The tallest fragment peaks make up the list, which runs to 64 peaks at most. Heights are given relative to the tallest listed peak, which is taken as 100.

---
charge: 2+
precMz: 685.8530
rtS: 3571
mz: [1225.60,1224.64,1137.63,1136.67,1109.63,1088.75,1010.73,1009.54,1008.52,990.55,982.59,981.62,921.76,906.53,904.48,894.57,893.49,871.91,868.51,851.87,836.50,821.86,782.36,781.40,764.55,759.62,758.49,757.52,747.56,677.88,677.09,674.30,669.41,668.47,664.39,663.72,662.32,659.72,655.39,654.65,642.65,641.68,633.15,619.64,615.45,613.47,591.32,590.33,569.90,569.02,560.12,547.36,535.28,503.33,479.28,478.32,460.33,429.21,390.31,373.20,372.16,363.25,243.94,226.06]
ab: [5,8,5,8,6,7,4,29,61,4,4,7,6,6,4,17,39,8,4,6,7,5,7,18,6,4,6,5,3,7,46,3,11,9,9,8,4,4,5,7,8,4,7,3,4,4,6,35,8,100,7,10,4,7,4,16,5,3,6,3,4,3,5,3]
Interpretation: SFKDGFVSIQDK (confidence 0.99)
Modifications: none
Formula: C62H95N15O20
Calculated mass: 1369.6878 Da
Mass error: +2.7 ppm
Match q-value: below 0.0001
Measured neutral mass: 1369.691 Da
Residues whose order the peaks leave open: F6-V7
Assignments: 363.25 = b3 | 372.16 = y3-H2O | 390.31 = y3 | 460.33 = b4-H2O | 478.32 = b4 | 479.28 = b4 M+1 | 503.33 = y4 | 535.28 = b5 | 569.02 = y10++ | 590.33 = y5 | 591.32 = y5 M+1 | 642.65 = y11++ | 664.39 = b6-H2O | 677.09 = parent-H2O++ | 781.40 = b7 | 782.36 = b7 M+1 | 836.50 = y7 | 868.51 = b8 | 893.49 = y8 | 894.57 = y8 M+1 | 981.62 = b9 | 982.59 = b9 M+1 | 990.55 = y9-H2O | 1008.52 = y9 | 1009.54 = y9 M+1 | 1109.63 = b10 | 1136.67 = y10 | 1137.63 = y10 M+1 | 1224.64 = b11 | 1225.60 = b11 M+1

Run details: The sample is from Staphylococcus aureus subsp. aureus str. Newman. Sample details: strain: Newman; material: cells; medium: chemically defined medium without methionine; treatment: methionine addition after methionine deprivation; dose: 10 mM methionine; time: 240 min after methionine addition; method: Orbitrap Elite, label-free. The proteins were cleaved with trypsin. Fragmentation type: CID. Fragments were measured at unit resolution, so match them within 0.5 m/z.